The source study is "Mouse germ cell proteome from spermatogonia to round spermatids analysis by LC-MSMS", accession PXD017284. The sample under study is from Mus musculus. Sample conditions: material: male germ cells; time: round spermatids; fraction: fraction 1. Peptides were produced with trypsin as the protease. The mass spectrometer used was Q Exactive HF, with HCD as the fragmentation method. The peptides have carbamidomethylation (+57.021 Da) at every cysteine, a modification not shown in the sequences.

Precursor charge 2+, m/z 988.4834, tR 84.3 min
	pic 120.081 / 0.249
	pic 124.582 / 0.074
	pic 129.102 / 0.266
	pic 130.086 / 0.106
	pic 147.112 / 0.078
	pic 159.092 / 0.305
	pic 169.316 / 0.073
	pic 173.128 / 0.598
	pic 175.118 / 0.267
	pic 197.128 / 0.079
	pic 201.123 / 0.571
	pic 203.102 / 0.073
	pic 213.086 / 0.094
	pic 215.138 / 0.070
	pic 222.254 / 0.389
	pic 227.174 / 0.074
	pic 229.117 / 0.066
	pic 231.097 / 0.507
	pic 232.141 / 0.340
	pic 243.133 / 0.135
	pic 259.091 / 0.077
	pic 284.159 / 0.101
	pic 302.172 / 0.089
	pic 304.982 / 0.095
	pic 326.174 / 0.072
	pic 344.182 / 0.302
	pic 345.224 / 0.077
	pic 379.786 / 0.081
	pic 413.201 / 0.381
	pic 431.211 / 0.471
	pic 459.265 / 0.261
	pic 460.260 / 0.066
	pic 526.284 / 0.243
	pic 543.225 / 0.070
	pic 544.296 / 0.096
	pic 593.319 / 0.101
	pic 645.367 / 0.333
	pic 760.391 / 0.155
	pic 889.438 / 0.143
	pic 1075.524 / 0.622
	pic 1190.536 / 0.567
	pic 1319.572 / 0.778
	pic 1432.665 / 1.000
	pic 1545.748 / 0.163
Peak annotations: 159.092 (immonium W) | 173.128 (a2) | 175.118 (y1) | 201.123 (b2) | 203.102 (internal TE-CO) | 213.086 (internal TE-H2O) | 215.138 (internal EI-CO) | 227.174 (internal IL) | 231.097 (internal TE) | 232.141 (y2) | 243.133 (internal EI) | 284.159 (b3-H2O) | 302.172 (b3) | 344.182 (internal TEI) | 345.224 (y3) | 413.201 (b4-H2O) | 431.211 (b4) | 459.265 (y4) | 526.284 (b5-H2O) | 544.296 (b5) | 645.367 (y6) | 760.391 (y7) | 889.438 (y8) | 1075.524 (y9) | 1190.536 (y10) | 1319.572 (y11) | 1432.665 (y12) | 1545.748 (y13)
Assignment: TVTEILEDWEDSVNIGR (confidence 99%)
Modifications: none
Molecular formula: C85H134N22O32
Precursor mass error: -0.6 ppm
Explained intensity: 82%
Bonds covered: 14 of 16
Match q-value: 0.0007
Organism: Mus musculus
Cleavage: one end was not made by the enzyme
Order not shown by the fragments: T1-V2, S12-V13